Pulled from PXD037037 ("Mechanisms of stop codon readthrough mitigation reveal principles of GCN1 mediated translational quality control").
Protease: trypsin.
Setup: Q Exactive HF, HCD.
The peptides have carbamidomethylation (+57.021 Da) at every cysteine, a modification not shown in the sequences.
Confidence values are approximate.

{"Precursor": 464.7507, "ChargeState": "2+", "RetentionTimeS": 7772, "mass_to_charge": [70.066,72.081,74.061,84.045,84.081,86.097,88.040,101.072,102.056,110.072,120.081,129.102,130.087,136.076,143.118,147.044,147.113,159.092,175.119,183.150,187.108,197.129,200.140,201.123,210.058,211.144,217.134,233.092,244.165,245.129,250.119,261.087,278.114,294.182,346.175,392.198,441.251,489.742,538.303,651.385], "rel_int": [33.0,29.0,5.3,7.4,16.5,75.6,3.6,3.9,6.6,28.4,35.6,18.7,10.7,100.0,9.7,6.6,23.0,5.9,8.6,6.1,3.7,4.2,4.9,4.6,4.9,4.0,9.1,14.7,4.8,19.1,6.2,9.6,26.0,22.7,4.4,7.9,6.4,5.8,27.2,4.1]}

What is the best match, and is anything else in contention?
YNIPFFK
Confidence: 99%

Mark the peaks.
- Y immonium, 136.076
- L/I immonium, 86.097
- F immonium, 120.081
- P immonium, 70.066
- y4+, 538.303
- b2+, 278.114
- y1+, 147.113
- y2+, 294.182
- internal-PF, 245.129
- y1-H2O+, 129.102
- K-NH3 immonium, 84.081
- y1-NH3+, 130.087
- b2-NH3+, 261.087
- internal-PF-CO, 217.134
- internal-PFF, 392.198
- y3+, 441.251
- a2+, 250.119
- internal-IP-CO, 183.150
- y5+, 651.385
- internal-IP, 211.144